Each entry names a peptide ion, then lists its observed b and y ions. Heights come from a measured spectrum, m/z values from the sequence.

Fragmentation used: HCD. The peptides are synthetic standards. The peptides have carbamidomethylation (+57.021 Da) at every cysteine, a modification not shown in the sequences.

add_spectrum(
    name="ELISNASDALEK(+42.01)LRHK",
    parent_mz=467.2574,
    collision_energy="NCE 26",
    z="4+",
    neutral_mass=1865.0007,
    mz_values=[147.113, 185.124, 243.134, 284.172, 322.535, 356.218, 362.235, 413.567, 426.756, 440.273, 483.298, 518.817, 541.965, 553.357, 557.293, 576.330, 619.846, 628.330, 655.365, 712.386, 723.462, 755.902, 852.505, 965.589],
    intensity_values=[5, 1, 9, 2, 1, 4, 3, 1, 19, 3, 31, 46, 1, 4, 7, 100, 73, 8, 20, 8, 4, 13, 7, 1],
    annotation=["y1", "y4^3", "b2", "y2", "y7^3", "b3", "y5^2", "y10^3", "y6^2", "y3", "y7^2", "y8^2", "y14^3", "y4", "b5", "y9^2", "y10^2", "b6", "y11^2", "y12^2", "y5", "y13^2", "y6", "y7"]
)

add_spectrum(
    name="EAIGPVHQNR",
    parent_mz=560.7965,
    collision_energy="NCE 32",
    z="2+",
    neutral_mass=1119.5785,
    mz_values=[175.119, 201.087, 375.704, 404.215, 417.220, 460.757, 496.275, 554.279, 653.348, 750.401, 807.422, 920.506],
    intensity_values=[26, 39, 28, 74, 26, 38, 15, 64, 13, 52, 100, 22],
    annotation=["y1", "b2", "y6^2", "y7^2", "y3", "y8^2", "y9^2", "y4", "y5", "y6", "y7", "y8"]
)

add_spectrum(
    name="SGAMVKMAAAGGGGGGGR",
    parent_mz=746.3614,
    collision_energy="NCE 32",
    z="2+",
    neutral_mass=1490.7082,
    mz_values=[145.061, 175.119, 216.098, 347.138, 446.207, 517.248, 523.762, 573.296, 574.269, 638.816, 645.306, 674.335, 705.342, 716.343, 776.379, 787.381, 847.416, 918.421, 1046.516, 1145.584],
    intensity_values=[1, 6, 31, 47, 29, 6, 27, 11, 31, 8, 35, 4, 20, 42, 11, 75, 7, 100, 64, 15],
    annotation=["b2", "y1", "b3", "b4", "b5", "y7", "y13^2", "y14^2", "y8", "y15^2", "y9", "y16^2", "b7", "y10", "b8", "y11", "b9", "y12", "y13", "y14"]
)